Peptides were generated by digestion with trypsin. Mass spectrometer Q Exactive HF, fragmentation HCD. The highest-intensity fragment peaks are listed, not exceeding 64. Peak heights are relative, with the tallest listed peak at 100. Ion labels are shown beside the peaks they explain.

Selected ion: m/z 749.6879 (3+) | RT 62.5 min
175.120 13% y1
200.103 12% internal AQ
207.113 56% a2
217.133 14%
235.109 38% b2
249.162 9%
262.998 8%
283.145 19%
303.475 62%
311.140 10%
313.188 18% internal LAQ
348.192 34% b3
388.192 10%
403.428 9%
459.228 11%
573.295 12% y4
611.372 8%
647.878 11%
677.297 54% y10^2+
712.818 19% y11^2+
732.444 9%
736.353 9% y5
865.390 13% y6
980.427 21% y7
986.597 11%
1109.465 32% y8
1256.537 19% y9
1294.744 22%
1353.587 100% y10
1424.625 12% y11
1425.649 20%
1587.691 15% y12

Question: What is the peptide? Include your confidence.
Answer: SFLAQLYAPFEDEYNFHR (near certain)

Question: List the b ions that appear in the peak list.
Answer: b2 and b3.